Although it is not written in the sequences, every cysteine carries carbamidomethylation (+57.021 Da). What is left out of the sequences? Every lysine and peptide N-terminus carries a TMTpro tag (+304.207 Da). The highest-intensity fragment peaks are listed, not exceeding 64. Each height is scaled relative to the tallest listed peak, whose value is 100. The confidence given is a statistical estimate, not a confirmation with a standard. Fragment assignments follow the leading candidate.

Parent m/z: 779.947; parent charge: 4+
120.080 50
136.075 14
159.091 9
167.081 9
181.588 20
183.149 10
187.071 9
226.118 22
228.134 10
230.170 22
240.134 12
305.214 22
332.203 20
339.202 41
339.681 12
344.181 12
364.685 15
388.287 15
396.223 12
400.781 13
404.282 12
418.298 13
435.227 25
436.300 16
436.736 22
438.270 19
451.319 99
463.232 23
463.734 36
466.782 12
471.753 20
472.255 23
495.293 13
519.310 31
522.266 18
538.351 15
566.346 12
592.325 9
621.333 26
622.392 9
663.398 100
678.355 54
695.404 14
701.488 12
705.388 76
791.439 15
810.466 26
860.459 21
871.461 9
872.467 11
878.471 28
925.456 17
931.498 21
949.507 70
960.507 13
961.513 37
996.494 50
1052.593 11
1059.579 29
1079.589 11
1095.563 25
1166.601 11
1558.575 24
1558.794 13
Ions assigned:
- y1, 451.319
- y2, 566.346
- y3, 663.398
- y3^2+, 332.203
- y4, 810.466
- y6, 1052.593
- b2, 522.266
- b3, 621.333
- b4, 678.355
- b5, 791.439
- b6, 878.471
- b7, 949.507
- b6-18, 860.459
- b7-18, 931.498
- int(PQL), 339.202
- int(PQLG), 396.223
- int(VPLQ), 438.270
- int(PQLGV), 495.293
- int(PLQVLA), 622.392
- imm. F, 120.080
- intact tag, 305.214
Call: GCVGLSAPQLGVPLQVLALEFPDK [highly likely]
Mods: only the fixed ones
Monoisotopic mass: 3115.7601 Da
Matched intensity: 46%
Backbone bonds with an ion: 11 of 23
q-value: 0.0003

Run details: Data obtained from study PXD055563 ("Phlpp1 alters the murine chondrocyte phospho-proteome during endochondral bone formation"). Sample species: Mus musculus. The sample: material: chondrocytes; extract: total protein (unenriched); fraction: 04. Digested with trypsin. Instrument for these spectra: Orbitrap Fusion Lumos.